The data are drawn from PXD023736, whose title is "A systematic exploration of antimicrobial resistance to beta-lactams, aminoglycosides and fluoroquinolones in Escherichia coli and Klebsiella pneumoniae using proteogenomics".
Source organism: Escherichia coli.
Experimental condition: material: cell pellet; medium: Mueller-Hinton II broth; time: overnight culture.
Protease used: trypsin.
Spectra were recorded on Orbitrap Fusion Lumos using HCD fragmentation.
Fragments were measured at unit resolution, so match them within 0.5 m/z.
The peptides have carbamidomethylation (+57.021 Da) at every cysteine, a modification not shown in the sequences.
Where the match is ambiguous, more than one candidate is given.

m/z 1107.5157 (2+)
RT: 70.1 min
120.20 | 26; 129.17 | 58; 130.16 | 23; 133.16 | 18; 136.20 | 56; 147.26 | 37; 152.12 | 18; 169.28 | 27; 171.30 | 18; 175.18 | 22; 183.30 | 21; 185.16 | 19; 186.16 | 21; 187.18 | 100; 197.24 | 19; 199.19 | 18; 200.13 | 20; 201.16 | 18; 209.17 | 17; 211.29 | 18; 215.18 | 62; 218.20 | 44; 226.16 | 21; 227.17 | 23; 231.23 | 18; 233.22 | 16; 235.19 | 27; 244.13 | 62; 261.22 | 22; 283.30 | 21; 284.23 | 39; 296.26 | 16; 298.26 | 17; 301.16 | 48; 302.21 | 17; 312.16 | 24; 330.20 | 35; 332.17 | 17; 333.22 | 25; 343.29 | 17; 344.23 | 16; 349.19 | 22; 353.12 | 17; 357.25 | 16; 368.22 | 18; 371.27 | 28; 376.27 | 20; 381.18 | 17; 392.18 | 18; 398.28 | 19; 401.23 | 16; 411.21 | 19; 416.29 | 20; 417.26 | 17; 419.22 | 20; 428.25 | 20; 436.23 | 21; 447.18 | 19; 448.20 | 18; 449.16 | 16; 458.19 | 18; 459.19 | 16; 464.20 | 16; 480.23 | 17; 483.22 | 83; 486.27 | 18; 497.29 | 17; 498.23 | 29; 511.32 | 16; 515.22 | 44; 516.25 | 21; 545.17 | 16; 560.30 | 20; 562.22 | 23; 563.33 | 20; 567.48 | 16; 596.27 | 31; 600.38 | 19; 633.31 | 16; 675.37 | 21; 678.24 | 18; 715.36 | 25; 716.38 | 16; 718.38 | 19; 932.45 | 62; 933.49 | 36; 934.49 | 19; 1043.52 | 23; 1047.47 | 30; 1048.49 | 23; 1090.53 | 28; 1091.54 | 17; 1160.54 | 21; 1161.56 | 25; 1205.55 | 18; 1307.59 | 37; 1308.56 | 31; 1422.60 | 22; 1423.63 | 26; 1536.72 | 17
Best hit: DVDQGYLDFLDTLRN[Deamidated]DDAK - outside chance, 30%; else DVDQGYLDFLDTLRNDDAK picked at isotope +1 - outside chance, 25%; else DVDQGYLDFLDTLR[Deamidated]NDDAK - outside chance, 25%
Peak assignments (top candidate): immonium F 120.20; y(1)-H2O 129.17; immonium Y 136.20; y(1) 147.26; a(2) 187.18; y(2)-H2O 200.13; b(2) 215.18; y(2) 218.20; b(3)-H2O 312.16; b(3) 330.20; y(3) 333.22; y(4) 448.20; b(4) 458.19; b(5)-H2O 497.29; b(5)-NH3 498.23; b(5) 515.22; b(6) 678.24; y(9) 1048.49; y(10) 1161.56; y(12) 1423.63; y(13) 1536.72